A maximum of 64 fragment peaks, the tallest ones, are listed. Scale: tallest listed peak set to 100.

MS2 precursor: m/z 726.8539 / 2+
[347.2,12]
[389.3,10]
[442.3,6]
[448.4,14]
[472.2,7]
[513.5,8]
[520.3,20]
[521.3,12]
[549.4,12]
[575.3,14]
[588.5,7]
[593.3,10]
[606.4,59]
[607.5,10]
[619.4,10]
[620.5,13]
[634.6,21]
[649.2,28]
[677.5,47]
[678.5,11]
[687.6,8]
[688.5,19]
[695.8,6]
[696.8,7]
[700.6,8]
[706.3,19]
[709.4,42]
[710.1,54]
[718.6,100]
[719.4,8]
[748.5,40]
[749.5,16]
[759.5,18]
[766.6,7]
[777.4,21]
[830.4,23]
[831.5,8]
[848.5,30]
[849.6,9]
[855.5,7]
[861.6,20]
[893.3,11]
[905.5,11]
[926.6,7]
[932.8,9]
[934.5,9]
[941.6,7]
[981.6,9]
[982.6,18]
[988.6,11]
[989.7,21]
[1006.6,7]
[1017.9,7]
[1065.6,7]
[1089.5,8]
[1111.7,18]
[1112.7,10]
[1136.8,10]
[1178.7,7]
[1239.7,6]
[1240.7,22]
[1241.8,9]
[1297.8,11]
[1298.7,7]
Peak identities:
389.3  y3
520.3  y4
619.4  y5
981.6  y8
1239.7  y10
620.5  y10++
472.2  b4
Ranking:
1. [Carbamidomethyl]-VGEENTFVMLEK - 0.40
2. something unlisted - 0.60
Neutral mass: 1451.693 Da

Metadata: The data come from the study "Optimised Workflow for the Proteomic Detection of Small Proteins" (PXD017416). Source species: Bacillus subtilis subsp. subtilis str. 168. The sample: strain: 168 trp+; material: cells; extract: trypsin digest; method: LTQ Orbitrap Elite, CID. Protein digestion was performed with trypsin. The spectra were recorded with CID fragmentation. MS2 resolution: low (0.5 m/z tolerance).